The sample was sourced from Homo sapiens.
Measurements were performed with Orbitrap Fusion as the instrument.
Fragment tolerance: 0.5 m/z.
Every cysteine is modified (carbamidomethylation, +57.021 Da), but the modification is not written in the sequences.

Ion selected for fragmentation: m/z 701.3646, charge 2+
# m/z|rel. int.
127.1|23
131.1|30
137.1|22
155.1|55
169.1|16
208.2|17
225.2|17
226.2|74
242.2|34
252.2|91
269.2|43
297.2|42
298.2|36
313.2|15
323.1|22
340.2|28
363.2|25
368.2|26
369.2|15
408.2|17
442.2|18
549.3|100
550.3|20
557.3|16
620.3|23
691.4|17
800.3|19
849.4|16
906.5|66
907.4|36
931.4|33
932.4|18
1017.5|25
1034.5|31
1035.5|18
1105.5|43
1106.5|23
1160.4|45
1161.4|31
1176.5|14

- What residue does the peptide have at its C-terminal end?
  Lysine (K).

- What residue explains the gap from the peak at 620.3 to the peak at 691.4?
  Subtraction gives 71.1, which matches the residue mass of alanine (A) (71.0).

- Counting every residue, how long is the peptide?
  Residue count: 16.

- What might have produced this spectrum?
  GPAAAQGSAAAPAEPK[Label:13C(6)15N(2)]
Certainty: very strong, 99%
Other possibilities: none in contention

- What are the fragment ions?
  [(127.1, "a2"), (137.1, "b2-H2O or y1-H2O"), (155.1, "b2 or y1"), (208.2, "b3-H2O"), (226.2, "b3"), (252.2, "y2"), (269.2, "a4"), (297.2, "b4"), (340.2, "a5"), (363.2, "y3-H2O"), (368.2, "b5"), (549.3, "y5"), (550.3, "y5 M+1"), (620.3, "y6"), (691.4, "y7"), (849.4, "y9"), (906.5, "y10"), (907.4, "y10 M+1"), (1017.5, "y11-NH3"), (1034.5, "y11"), (1035.5, "y11 M+1"), (1105.5, "y12"), (1106.5, "y12 M+1"), (1176.5, "y13")]

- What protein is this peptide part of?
  Ubiquilin-2 (UBQLN2, Q9UHD9), residues 16 to 31.

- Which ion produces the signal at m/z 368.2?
  The m/z 368.2 peak is b5, meaning the first 5 residues (GPAAA), charge 1+.